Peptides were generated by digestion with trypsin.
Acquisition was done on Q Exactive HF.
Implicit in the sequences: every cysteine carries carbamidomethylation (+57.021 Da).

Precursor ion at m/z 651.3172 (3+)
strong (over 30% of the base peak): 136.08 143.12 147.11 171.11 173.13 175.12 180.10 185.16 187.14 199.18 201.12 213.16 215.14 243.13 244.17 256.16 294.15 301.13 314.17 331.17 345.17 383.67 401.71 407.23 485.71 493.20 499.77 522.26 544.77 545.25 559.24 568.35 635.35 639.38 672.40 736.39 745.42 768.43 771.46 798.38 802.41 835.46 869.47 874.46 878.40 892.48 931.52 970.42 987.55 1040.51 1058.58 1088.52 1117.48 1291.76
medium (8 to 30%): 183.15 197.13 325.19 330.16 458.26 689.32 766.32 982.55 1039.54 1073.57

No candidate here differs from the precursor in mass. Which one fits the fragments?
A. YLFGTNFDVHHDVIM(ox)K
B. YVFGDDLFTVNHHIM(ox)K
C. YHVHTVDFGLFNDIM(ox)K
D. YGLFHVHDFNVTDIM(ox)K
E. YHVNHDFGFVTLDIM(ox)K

YHVNHDFGFVTLDIM(ox)K, listed as E.

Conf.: 0.99
Fragment assignments: 136.08 [Imm-Y]; 147.11 [y1+]; 294.15 [y2+]; 301.13 [b2+]; 330.16 [internal-TLD]; 383.67 [b6++]; 407.23 [y3+]; 458.26 [y4-CH4SO+]; 485.71 [b8++]; 522.26 [y4+]; 559.24 [b9++]; 635.35 [y5+]; 672.40 [y6-CH4SO+]; 736.39 [y6+]; 766.32 [b6+]; 771.46 [y7-CH4SO+]; 835.46 [y7+]; 970.42 [b8+]; 1039.54 [y9+]; 1117.48 [b9+]
Probably mixed in: VAPEEHPVLLTEAPLNPK [z=3] - 171.11 [b2+]; 244.17 [y2+]; 568.35 [y5+]; 639.38 [y6+]; 768.43 [y7+]; 869.47 [y8+]; 982.55 [y9+]; 1291.76 [y12+]